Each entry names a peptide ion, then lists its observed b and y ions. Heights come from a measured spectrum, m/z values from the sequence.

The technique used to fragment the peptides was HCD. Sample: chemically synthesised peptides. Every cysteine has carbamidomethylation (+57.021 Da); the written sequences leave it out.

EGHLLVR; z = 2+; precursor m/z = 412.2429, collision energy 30
175.12 0.451 "y1" / 274.19 0.244 "y2" / 319.21 0.720 "y5(2+)" / 324.13 0.256 "b3" / 347.72 0.232 "y6(2+)" / 387.27 0.792 "y3" / 437.21 0.049 "b4" / 500.36 1.000 "y4" / 550.30 0.037 "b5" / 637.41 0.085 "y5"
694.44 0.037 "y6"

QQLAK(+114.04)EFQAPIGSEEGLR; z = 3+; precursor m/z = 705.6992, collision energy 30
175.12 0.050 "y1" / 257.12 0.070 "b2" / 288.20 0.020 "y2" / 345.22 0.060 "y3" / 370.21 0.030 "b3" / 441.25 0.040 "b4" / 474.27 0.030 "y4" / 479.25 0.420 "y9(2+)" / 480.25 0.020 "b7(2+)" / 514.77 0.060 "y10(2+)"
544.28 0.010 "b8(2+)" / 603.31 0.050 "y5" / 690.34 0.090 "y6" / 747.36 0.560 "y7" / 812.43 0.020 "b6" / 837.93 0.030 "y14(2+)" / 860.45 0.190 "y8" / 873.44 0.020 "y15(2+)" / 929.99 0.020 "y16(2+)" / 957.50 1.000 "y9"
959.49 0.040 "b7" / 1028.54 0.230 "y10" / 1156.60 0.040 "y11" / 1158.59 0.020 "b9" / 1303.66 0.030 "y12"

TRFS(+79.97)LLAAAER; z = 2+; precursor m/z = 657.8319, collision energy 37
175.12 1.000 "y1" / 258.16 0.330 "b2" / 304.16 0.060 "y2" / 375.20 0.090 "y3" / 405.22 0.070 "b3" / 446.24 0.220 "y4" / 517.27 0.440 "y5" / 630.36 0.450 "y6" / 743.44 0.520 "y7" / 798.39 0.060 "b6"

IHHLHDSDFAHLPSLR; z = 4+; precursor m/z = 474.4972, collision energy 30
175.12 0.060 "y1" / 236.65 0.120 "y4(2+)" / 251.15 0.240 "b2" / 293.19 0.020 "y5(2+)" / 319.68 0.030 "b5(2+)" / 361.72 0.050 "y6(2+)" / 375.24 0.070 "y3" / 377.19 0.020 "b6(2+)" / 388.21 0.050 "b3" / 437.54 0.090 "b11(3+)"
465.57 0.020 "y12(3+)" / 470.77 0.030 "y8(2+)" / 472.29 1.000 "y4" / 475.23 0.030 "b12(3+)" / 478.22 0.140 "b8(2+)" / 501.29 0.010 "b4" / 548.95 0.100 "y14(3+)" / 551.76 0.140 "b9(2+)" / 571.80 0.050 "y10(2+)" / 585.37 0.160 "y5"
587.28 0.220 "b10(2+)" / 594.63 0.080 "y15(3+)" / 629.31 0.070 "y11(2+)" / 655.80 0.090 "b11(2+)" / 697.84 0.090 "y12(2+)" / 722.43 0.060 "y6" / 754.39 0.030 "y13(2+)" / 793.47 0.020 "y7" / 955.44 0.030 "b8" / 1102.51 0.020 "b9"
1173.54 0.110 "b10"

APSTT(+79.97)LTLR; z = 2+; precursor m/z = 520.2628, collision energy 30
169.10 0.190 "b2" / 175.12 0.090 "y1" / 256.13 0.070 "b3" / 288.20 0.050 "y2" / 357.18 0.030 "b4" / 389.25 0.150 "y3" / 484.74 1.000 "y8(2+)" / 502.33 0.190 "y4" / 683.35 0.030 "y5" / 784.40 0.070 "y6"
871.43 0.350 "y7" / 968.48 0.040 "y8"

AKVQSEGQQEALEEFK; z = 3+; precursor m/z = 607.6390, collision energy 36
147.11 0.320 "y1" / 200.14 0.420 "b2" / 294.18 0.910 "y2" / 299.21 0.230 "b3" / 333.18 0.020 "y5(2+)" / 350.68 0.040 "b7(2+)" / 414.71 0.060 "b8(2+)" / 423.22 0.360 "y3" / 427.27 0.240 "b4" / 478.74 0.020 "b9(2+)"
514.30 0.080 "b5" / 543.26 0.060 "b10(2+)" / 552.27 0.760 "y4" / 643.34 0.200 "b6" / 654.31 0.020 "y11(2+)" / 665.35 0.670 "y5" / 700.36 0.190 "b7" / 736.39 1.000 "y6" / 811.39 0.090 "y14(2+)" / 828.42 0.310 "b8"
865.43 0.500 "y7" / 956.48 0.100 "b9" / 993.49 0.160 "y8" / 1085.52 0.010 "b10" / 1178.57 0.040 "y10"

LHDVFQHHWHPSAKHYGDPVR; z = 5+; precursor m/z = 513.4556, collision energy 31
175.12 0.150 "y1" / 186.12 0.030 "y3(2+)" / 251.15 0.360 "b2" / 274.19 0.010 "y2" / 353.68 0.040 "y6(2+)" / 366.18 0.120 "b3" / 371.24 1.000 "y3" / 409.55 0.440 "y11(3+)" / 422.21 0.200 "y7(2+)" / 465.25 0.100 "b4"
486.27 0.100 "y4" / 507.75 0.040 "b8(2+)" / 517.26 0.040 "y13(3+)" / 521.78 0.050 "y9(2+)" / 543.29 0.390 "y5" / 562.95 0.100 "y14(3+)" / 565.29 0.200 "y10(2+)" / 600.79 0.030 "b9(2+)" / 608.63 0.060 "y15(3+)" / 612.31 0.060 "b5"
613.82 0.370 "y11(2+)" / 669.32 0.050 "b10(2+)" / 682.35 0.050 "y12(2+)" / 700.34 0.080 "y17(3+)" / 706.35 0.310 "y6" / 740.37 0.060 "b6" / 775.39 0.040 "y13(2+)" / 843.41 0.150 "y7" / 843.92 0.010 "y14(2+)" / 877.43 0.030 "b7"
971.51 0.010 "y8" / 1014.49 0.030 "b8" / 1200.57 0.030 "b9" / 1226.63 0.030 "y11"